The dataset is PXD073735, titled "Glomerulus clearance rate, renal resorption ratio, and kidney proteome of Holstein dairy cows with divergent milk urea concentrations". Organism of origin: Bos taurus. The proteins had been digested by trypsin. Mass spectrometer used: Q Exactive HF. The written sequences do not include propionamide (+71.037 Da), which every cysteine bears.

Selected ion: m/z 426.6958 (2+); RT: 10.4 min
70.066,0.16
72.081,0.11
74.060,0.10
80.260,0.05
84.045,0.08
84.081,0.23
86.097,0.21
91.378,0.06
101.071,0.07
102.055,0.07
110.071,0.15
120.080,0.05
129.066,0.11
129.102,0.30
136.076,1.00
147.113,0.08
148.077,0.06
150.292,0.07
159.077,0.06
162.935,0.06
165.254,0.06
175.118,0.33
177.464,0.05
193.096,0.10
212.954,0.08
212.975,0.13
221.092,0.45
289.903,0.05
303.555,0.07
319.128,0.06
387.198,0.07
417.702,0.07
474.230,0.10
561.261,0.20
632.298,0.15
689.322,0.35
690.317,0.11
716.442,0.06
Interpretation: YGASSPDR
Confidence: 0.99
Other possibilities: nothing close
Chemical formula: C35H53N11O14 | Calculated mass: 851.3773 Da | Share of listed intensity explained: 56% | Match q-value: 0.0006 | Protein match: Breast cancer anti-estrogen resistance protein 3 homolog (BCAR3, Q58DL5) | Residues: 266-273
Identified fragments: y1 at 175.12; y3 at 387.20; y4 at 474.23; y5 at 561.26; y6 at 632.30; y7 at 689.32; b2 at 221.09; a2 at 193.10; int(GA-28) at 101.07; int(GA) at 129.07; int(AS) at 159.08; Imm-P at 70.07; Imm-Y at 136.08